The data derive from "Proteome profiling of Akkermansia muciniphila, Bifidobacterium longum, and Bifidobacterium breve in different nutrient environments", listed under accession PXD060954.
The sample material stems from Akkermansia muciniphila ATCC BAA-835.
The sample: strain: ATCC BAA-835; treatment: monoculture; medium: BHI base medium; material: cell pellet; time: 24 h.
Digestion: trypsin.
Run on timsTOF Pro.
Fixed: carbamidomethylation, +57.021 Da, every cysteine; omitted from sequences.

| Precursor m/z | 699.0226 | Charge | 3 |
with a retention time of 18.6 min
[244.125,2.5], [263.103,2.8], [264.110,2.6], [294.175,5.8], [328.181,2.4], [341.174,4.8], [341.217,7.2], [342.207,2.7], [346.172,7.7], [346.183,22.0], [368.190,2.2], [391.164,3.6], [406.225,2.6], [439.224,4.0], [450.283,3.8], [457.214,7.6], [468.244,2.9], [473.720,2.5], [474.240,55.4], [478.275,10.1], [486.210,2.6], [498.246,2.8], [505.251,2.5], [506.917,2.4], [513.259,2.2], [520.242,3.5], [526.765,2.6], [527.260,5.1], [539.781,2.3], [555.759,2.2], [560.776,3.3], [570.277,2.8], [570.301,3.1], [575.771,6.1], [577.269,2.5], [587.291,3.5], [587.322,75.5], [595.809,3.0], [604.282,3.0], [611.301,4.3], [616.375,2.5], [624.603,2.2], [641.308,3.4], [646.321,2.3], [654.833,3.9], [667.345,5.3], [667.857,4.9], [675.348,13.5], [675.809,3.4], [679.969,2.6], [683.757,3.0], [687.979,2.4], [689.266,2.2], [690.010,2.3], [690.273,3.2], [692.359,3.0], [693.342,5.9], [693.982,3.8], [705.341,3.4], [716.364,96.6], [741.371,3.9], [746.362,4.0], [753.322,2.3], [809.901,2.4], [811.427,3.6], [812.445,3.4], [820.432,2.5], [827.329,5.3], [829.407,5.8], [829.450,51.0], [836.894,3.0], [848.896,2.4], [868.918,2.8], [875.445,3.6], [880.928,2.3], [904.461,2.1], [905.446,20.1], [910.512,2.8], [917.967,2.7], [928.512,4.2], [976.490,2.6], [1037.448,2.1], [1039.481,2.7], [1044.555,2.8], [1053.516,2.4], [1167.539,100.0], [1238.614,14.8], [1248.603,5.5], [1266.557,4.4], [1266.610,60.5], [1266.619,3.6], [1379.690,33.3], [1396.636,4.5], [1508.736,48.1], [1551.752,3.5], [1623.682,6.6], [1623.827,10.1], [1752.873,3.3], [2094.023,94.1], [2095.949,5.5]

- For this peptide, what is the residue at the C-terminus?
  It is arginine (R).

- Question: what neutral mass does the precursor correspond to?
  2094.046 Da. Working: subtract the proton mass 1.00728 from the m/z, then multiply by 3.

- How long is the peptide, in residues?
  Peptide length = 20 residues.

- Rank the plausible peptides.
  GAVIHPSGGEFDVLEIQGNR - 99%

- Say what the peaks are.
  263.103 -> internal FD, 341.217 -> b4, 346.183 -> y3, 406.225 -> y7-H2O++, 450.283 -> a5, 457.214 -> y4-NH3, 474.240 -> y4, 478.275 -> b5, 526.765 -> b11++, 570.301 -> y5-NH3, 587.291 -> y10-NH3++, 587.322 -> y5, 595.809 -> y10++, 693.342 -> parent-NH3+++, 716.364 -> y6, 829.450 -> y7, 868.918 -> y16-H2O++, 875.445 -> b17++, 905.446 -> b10, 910.512 -> y8-H2O, 928.512 -> y8, 1167.539 -> b12, 1238.614 -> a13, 1248.603 -> b13-H2O, 1266.610 -> b13, 1379.690 -> b14, 1508.736 -> b15